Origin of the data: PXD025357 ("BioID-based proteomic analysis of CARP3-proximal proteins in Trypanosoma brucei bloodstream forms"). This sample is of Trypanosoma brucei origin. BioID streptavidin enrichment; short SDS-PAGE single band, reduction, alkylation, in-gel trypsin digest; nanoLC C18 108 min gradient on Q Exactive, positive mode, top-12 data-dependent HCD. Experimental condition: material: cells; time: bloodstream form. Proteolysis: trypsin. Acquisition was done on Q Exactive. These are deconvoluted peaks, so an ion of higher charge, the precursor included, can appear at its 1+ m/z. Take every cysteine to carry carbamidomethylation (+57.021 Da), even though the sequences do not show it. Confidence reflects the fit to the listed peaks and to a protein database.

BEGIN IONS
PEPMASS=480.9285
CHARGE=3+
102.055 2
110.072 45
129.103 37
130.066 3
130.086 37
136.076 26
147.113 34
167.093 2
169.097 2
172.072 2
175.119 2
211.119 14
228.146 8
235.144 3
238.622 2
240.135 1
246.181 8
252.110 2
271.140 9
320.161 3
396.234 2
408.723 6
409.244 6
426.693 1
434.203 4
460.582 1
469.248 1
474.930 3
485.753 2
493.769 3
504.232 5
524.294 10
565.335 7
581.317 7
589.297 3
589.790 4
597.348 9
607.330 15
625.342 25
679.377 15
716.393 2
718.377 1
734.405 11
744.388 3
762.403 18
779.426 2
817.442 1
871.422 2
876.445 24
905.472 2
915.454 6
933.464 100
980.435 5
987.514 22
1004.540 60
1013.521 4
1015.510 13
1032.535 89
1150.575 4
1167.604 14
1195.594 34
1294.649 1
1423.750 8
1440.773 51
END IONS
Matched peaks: 147.113 y(1)+ +K; 246.181 y(2)+ +V; 409.244 y(3)+ +Y; 565.335 y(5)+ +GV; 679.377 y(6)+ +N; 408.723 y(7)++ +H; 228.146 b(2)+ +AR; 396.234 b(4)+ +PA; 524.294 b(6)+ +AG; 625.342 b(7)+ +T; 762.403 b(8)+ +H; 876.445 b(9)+ +N; 933.464 b(10)+ +G; 1032.535 b(11)+ +V; 1195.594 b(12)+ +Y; 129.103 y(1)-H2O+; 130.086 y(1)-NH3+; 211.119 b(2)-NH3+; 744.388 b(8)-H2O+; 915.454 b(10)-H2O+; 1015.510 b(11)-NH3+; 589.297 b(12)-H2O++; 589.790 b(12)-NH3++; 597.348 a(7)+; 734.405 a(8)+; 905.472 a(10)+; 1004.540 a(11)+; 1167.604 a(12)+; 474.930 prec-H2O+++; 1440.773 prec+; 169.097 internal PA; 172.072 internal NG; 240.135 internal PAA; 252.110 internal HN; 271.140 internal NGV; 320.161 internal GVY; 434.203 internal NGVY; 110.072 H immonium; 136.076 Y immonium
Leading candidate: ARPAAGTHNGVYVK
How sure: 0.99
Alternatives: none
Mods: none | Chemical formula: C63H101N21O18 | Calculated monoisotopic mass: 1439.7633 Da | Precursor mass error: +0.2 ppm | Explained intensity: 88% | Bonds covered: 10 of 13 | Stretches of unproven order: A1-R2, P3-A4, A5-G6